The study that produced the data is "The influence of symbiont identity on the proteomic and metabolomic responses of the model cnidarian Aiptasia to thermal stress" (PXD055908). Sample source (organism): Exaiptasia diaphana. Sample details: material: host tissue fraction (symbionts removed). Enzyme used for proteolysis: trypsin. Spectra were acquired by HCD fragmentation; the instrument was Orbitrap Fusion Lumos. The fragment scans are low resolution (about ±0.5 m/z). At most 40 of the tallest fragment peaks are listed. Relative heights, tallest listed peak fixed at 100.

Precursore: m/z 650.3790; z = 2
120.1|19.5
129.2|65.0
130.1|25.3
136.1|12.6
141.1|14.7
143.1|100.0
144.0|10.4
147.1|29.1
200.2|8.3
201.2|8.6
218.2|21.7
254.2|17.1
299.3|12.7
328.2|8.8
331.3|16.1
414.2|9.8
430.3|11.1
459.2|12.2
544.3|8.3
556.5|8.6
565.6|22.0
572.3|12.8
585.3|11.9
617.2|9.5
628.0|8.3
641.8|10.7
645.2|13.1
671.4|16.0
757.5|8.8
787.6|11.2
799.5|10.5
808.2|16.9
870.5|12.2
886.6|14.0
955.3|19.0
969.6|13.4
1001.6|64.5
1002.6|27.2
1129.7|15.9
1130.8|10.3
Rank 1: (+57.02)-LKDVEDIVIAK
Probability correct: 85%
Could also be: none of these (prob. 15%)
Modifications: carbamidomethylation on the N-terminus
Calculated monoisotopic mass: 1298.7446 Da
Error: -0.9 ppm
Backbone bonds with an ion: 9 of 10
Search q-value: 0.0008
Source protein: Protein disulfide-isomerase (A0A913YKW8)
Position in protein: 1250-1260
Neutral mass: 1298.743 Da
Matched peaks: 129.2: y1-H2O, 143.1: a1, 147.1: y1, 200.2: y2-H2O, 201.2: y2-NH3, 218.2: y2, 299.3: b2, 331.3: y3, 414.2: b3, 430.3: y4, 556.5: y10-H2O++, 565.6: y10++, 757.5: b6, 787.6: y7, 870.5: b7, 886.6: y8, 969.6: b8, 1001.6: y9, 1002.6: y9 M+1, 1129.7: y10, 1130.8: y10 M+1